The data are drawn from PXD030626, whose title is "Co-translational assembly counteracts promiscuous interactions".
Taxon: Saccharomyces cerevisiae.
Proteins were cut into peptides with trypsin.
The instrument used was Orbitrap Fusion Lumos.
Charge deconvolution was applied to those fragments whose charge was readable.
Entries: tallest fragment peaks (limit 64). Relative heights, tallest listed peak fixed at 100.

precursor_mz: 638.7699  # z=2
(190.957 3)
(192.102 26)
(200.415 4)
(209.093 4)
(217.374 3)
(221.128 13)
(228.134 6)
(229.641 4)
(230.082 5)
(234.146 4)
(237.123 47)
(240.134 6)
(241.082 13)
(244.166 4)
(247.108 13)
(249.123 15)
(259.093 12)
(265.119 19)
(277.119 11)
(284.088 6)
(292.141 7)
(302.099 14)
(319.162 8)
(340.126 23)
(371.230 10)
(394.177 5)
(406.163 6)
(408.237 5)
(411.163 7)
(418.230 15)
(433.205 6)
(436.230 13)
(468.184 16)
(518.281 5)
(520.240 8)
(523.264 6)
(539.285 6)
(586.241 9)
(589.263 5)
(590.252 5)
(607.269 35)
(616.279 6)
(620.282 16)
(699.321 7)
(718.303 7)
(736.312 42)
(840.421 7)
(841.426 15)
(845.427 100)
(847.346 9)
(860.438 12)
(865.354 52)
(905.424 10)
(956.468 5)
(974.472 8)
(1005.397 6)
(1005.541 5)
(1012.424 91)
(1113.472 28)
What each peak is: y(3) (319.162), y(4) (433.205), y(5) (520.240), y(6) (607.269), y(7) (736.312), y(8) (865.354), y(9) (1012.424), y(10) (1113.472), b(2) (265.119), y(6)-H2O (589.263), y(7)-H2O (718.303), y(8)-H2O (847.346), b(2)-H2O (247.108), b(3)-H2O (394.177), a(2) (237.123), int TF-CO (221.128), int EE-H2O (241.082), int TF (249.123), int EE (259.093), int FE (277.119), int FEE (406.163)
Proposed peptide: YTFEESSNGDK
Confidence: 99%
Modified residues: none; Molecular formula: C54H77N13O23; Mass error: -0.2 ppm; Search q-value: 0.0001; Protein's organism: Saccharomyces cerevisiae; Measured neutral mass: 1275.525 Da; Residues the ladder does not order: G9-K11